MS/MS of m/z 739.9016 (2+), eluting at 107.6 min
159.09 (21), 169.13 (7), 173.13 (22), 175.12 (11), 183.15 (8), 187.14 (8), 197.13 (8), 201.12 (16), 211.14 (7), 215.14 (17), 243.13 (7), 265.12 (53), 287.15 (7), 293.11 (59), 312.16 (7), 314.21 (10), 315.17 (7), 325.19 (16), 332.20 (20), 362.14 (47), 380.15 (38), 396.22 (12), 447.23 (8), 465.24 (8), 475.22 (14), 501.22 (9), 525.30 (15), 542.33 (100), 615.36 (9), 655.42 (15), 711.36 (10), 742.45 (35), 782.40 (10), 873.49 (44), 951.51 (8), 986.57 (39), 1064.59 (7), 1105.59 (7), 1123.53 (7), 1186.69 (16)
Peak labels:
y3 332.20
y5 542.33
y6 655.42
y7 742.45
y8 873.49
y9 986.57
y11 1186.69
b2 293.11
b3 380.15
y2-17 201.12
y5-17 525.30
b3-18 362.14
b4-18 475.22
a2 265.12
int(LP-28) 183.15
int(LP) 211.14
int(SIL) 314.21
int(PLN) 325.19
int(PLNA) 396.22
Leading candidate: YESILMSLPLNAK
Certainty: high
Modified residues: none; Chemical formula: C67H111N15O20S; Precursor error: +2.4 ppm; Intensity explained: 73%; Cleavages seen: 8 of 12; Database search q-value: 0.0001; Protein: coproporphyrinogen oxidase (692932, A0A8R2R9N0); Taxon: Bombyx mori; Order not shown by the fragments: Y1-E2, P9-L10, N11-K13

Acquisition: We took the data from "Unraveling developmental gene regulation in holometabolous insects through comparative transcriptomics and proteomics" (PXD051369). The specimen is from Bombyx mori. Conditions of this sample: material: whole animal; time: egg, freshly laid (white); stage: egg. The proteins underwent trypsin digestion. Mass spectrometer: Orbitrap Exploris 480. Fragmentation method: HCD.